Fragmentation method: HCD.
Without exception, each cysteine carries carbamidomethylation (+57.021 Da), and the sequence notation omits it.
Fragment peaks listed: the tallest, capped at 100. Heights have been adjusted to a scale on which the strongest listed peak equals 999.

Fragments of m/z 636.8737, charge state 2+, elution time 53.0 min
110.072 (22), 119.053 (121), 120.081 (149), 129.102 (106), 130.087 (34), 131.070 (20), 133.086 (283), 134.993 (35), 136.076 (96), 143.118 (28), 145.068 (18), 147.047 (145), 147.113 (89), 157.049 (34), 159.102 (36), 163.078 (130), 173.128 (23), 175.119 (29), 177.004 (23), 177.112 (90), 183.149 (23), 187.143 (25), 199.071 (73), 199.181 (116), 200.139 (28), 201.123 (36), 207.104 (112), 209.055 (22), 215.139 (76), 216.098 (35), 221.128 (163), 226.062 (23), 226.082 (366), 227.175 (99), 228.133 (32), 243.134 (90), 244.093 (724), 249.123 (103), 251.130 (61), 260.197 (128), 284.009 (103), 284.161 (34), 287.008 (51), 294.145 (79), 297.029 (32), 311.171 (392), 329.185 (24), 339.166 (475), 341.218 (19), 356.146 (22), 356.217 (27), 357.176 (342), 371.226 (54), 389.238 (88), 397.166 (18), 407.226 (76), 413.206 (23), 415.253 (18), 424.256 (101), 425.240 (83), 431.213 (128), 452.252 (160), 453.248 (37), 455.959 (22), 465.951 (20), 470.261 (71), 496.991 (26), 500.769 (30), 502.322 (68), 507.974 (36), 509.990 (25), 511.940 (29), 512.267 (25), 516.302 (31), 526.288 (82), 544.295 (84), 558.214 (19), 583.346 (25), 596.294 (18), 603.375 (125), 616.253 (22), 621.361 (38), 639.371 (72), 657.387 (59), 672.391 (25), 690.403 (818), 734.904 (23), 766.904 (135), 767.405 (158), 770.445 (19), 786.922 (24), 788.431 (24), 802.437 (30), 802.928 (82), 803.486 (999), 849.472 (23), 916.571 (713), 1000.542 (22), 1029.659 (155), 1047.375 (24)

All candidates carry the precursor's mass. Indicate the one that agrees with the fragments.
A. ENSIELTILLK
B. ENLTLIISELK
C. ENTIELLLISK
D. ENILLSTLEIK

Result: D, ENILLSTLEIK. b and y ions matched to peaks: 4 for A, 7 for B, 3 for C and 13 for D.

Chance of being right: 0.99
Marked peaks: 803.486: y7 | 690.403: y6 | 244.093: b2 | 916.571: y8 | 339.166: b3-H2O | 226.082: b2-H2O | 357.176: b3 | 452.252: b4-H2O | 1029.659: y9 | 431.213: int STLE | 260.197: y2 | 603.375: y5 | 199.181: int IL-CO | 129.102: y1-H2O | 227.175: int IL | 243.134: int LE | 147.113: y1 | 389.238: y3 | 215.139: int TL | 470.261: b4 | 502.322: y4 | 371.226: y3-H2O | 201.123: int LS | 216.098: a2 | 130.087: y1-NH3 | 228.133: int NI | 200.139: int NI-CO | 356.217: int LEI | 672.391: y6-H2O | 583.346: b5 | 187.143: int TL-CO | 329.185: a3 | 173.128: int LS-CO | 341.218: int NIL | 415.253: int LLST